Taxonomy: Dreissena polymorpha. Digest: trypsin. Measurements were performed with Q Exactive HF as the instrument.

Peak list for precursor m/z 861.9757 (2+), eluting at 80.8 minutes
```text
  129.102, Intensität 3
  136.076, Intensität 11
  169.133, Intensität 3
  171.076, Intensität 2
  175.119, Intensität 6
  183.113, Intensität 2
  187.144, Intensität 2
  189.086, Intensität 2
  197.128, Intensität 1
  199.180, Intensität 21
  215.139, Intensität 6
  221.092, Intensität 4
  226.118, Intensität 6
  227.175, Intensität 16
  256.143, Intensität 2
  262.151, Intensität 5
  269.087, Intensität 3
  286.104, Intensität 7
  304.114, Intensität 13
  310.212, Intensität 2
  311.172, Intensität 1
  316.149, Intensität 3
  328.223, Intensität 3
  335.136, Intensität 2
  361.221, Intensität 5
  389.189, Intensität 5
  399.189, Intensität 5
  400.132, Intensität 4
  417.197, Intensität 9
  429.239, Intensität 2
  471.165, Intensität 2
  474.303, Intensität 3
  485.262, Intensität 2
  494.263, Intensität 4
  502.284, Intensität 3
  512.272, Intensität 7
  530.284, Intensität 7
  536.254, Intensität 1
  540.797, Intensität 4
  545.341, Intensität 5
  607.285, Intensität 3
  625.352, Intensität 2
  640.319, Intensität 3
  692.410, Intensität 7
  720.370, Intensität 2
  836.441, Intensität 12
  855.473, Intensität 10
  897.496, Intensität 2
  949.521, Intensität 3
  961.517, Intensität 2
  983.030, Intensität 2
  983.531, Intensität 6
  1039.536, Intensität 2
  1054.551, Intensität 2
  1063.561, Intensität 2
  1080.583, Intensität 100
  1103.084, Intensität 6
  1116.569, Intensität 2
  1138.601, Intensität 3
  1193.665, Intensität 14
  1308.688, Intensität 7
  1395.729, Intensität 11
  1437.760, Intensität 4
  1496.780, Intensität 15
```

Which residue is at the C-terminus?
Arginine, symbol R.

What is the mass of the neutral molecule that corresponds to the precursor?
The expression (m/z − 1.00728) × 2 evaluates to 1721.937 Da.

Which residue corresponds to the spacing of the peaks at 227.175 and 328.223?
The separation is 101.048, consistent with threonine (T) at residue mass 101.048.

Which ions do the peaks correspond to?
175.119 = y1+, 262.151 = y2+, 361.221 = y3+, 474.303 = y4+, 545.341 = y5+, 692.410 = y6+, 855.473 = y7+, 983.531 = y8+, 1080.583 = y9+, 540.797 = y9++, 1193.665 = y10+, 1308.688 = y11+, 1395.729 = y12+, 1496.780 = y13+, 227.175 = b2+, 328.223 = b3+, 530.284 = b5+, 1063.561 = y9-NH3+, 310.212 = b3-H2O+, 512.272 = b5-H2O+, 625.352 = b6-H2O+, 199.180 = a2+, 502.284 = a5+, 171.076 = TS-H2O internal, 187.144 = LT-CO internal, 189.086 = TS internal, 197.128 = LT-H2O internal, 215.139 = LT internal, 226.118 = PQ internal, 286.104 = TSD-H2O internal, 304.114 = TSD internal, 316.149 = SDL internal, 417.197 = LTSD internal, 536.254 = PQYF internal, 607.285 = PQYFA internal, 720.370 = PQYFAI internal, 136.076 = imm(Y)

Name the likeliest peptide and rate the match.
{"ILTSDLPQYFAIVSR": 0.99}

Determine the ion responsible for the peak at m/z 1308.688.
Ion y11+ is the peak at m/z 1308.688: the last 11 residues (DLPQYFAIVSR), charge 1+.

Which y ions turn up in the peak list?
y1, y2, y3, y4, y5, y6, y7, y8, y9, y10, y11, y12 and y13.

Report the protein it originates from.
Ankyrin (DPMN_032705, A0A9D4RI74), residues 158 to 172.